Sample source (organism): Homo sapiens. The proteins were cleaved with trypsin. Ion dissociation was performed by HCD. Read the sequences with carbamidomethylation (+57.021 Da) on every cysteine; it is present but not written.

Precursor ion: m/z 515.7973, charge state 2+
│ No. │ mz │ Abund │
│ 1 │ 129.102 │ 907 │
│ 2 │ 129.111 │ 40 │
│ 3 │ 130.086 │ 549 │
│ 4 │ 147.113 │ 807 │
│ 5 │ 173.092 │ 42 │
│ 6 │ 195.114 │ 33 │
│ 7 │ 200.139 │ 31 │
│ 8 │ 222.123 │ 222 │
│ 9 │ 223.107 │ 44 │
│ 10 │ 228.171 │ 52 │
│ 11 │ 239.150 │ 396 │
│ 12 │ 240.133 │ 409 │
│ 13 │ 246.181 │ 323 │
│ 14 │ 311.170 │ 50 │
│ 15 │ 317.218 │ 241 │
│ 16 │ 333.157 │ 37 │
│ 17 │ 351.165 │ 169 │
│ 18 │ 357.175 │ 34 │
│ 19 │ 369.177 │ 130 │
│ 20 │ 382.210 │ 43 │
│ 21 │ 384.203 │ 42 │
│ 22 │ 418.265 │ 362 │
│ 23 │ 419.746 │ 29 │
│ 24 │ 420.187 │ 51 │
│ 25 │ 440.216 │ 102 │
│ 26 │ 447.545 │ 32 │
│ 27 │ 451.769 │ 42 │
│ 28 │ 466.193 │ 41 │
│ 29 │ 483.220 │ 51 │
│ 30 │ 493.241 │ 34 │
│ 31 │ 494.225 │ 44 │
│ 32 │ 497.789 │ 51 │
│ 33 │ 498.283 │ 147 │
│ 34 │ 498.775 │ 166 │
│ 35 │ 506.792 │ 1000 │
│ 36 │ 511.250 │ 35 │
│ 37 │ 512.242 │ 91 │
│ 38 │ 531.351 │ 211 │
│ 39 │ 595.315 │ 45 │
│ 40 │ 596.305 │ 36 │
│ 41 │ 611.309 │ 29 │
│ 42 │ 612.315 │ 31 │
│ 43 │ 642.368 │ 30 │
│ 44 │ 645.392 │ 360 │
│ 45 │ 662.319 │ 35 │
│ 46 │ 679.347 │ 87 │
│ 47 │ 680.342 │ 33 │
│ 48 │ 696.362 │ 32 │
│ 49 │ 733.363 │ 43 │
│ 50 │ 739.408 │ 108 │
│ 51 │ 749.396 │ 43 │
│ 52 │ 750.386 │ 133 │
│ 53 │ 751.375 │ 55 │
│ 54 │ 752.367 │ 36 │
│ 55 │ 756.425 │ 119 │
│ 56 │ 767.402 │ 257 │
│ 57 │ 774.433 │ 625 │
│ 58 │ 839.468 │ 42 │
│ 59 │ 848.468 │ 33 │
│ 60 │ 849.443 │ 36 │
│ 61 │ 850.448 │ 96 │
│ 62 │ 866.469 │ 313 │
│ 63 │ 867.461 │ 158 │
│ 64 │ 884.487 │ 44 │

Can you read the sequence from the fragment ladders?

Given a precursor m/z of 515.7973 and a charge of 2+, the neutral mass equals 1029.580 Da.

y series read C-terminus first; origin at water plus a proton (19.018):
y1 147.113: +128.095 = K
y2 246.181: +99.068 = V
y3 317.218: +71.037 = A
y4 418.265: +101.047 = T
y5 531.351: +113.086 = L/I
y6 645.392: +114.041 = N
y7 774.433: +129.041 = E
What is left from the last y ion to MH+: 256.15 = possibly K + Q (order not shown)

Putting the steps together: [256.15]ENLTAVK. This is not a full sequence. L is written for L/I.

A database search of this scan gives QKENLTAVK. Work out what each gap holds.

256.15 = QK (calculated 256.154)
The peptide's calculated mass is 1029.582 Da.

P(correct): 99%
Fragment annotation: 147.113 y1, 246.181 y2, 317.218 y3, 418.265 y4, 531.351 y5, 645.392 y6, 774.433 y7, 451.769 y8(2+), 884.487 b8, 129.102 y1-H2O, 130.086 y1-NH3, 228.171 y2-H2O, 756.425 y7-H2O, 239.150 b2-H2O, 240.133 b2-NH3, 369.177 b3-NH3, 483.220 b4-NH3, 595.315 b5-H2O, 596.305 b5-NH3, 696.362 b6-H2O, 767.402 b7-H2O, 384.203 b7-H2O(2+), 866.469 b8-H2O, 867.461 b8-NH3, 506.792 prec-H2O(2+), 173.092 int(TA), 357.175 int(ENL)